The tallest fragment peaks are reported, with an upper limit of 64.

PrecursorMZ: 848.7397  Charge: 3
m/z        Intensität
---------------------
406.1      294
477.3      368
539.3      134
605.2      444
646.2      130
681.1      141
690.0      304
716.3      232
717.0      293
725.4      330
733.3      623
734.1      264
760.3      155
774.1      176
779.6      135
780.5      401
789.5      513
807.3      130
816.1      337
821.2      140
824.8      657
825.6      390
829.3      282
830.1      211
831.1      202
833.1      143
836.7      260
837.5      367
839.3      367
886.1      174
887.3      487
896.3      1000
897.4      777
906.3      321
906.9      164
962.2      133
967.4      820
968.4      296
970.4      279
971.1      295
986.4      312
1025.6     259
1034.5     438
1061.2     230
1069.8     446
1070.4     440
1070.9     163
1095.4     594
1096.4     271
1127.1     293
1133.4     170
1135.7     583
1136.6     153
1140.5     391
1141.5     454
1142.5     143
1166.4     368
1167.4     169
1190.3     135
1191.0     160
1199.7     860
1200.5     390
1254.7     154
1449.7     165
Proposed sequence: SKEEATQIVDNYAQAYQQAMQK
Conf.: very strong
Modifications: none; Chemical formula: C108H170N30O39S; Calculated mass: 2543.1962 Da; Bonds covered: 14 of 21; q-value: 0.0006; Measured neutral mass: 2543.197 Da; Order taken from the database: S1-T6, D10-Y12
Identified fragments:
m/z 896.3: y7
m/z 1199.7: b21++
m/z 967.4: y8
m/z 824.8: b15++
m/z 733.3: y6
m/z 1095.4: y9
m/z 1135.7: b20++
m/z 789.5: b14++
m/z 887.3: b8
m/z 1069.8: b19++
m/z 605.2: y5
m/z 1034.5: b18++
m/z 477.3: y4
m/z 1166.4: y10
m/z 725.4: b13++
m/z 906.3: b16++
m/z 986.4: b9
m/z 690.0: b12++
m/z 406.1: y3
m/z 829.3: y14++
m/z 970.4: b17++
m/z 1096.4: y9 isotope
m/z 734.1: y6 isotope
m/z 1025.6: b18-H2O++
m/z 716.3: y6-NH3 or b13-H2O++
m/z 886.1: y15++
m/z 1167.4: y10 isotope
m/z 1449.7: b13
m/z 1191.0: b21-NH3++ or b21-H2O++
m/z 779.6: y13++
m/z 646.2: b6

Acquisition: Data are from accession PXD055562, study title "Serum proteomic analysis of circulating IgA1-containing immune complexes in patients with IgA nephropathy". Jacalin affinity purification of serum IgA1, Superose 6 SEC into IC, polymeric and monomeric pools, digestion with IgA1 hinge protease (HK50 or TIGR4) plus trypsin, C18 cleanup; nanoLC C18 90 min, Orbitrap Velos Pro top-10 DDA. Sample conditions: organism: Homo sapiens; material: blood serum; extract: polymeric IgA1 fraction. Digestion of the proteins employed trypsin. Tandem mass spectra were obtained on LTQ Orbitrap Velos. Fragments were measured at unit resolution, so match them within 0.5 m/z.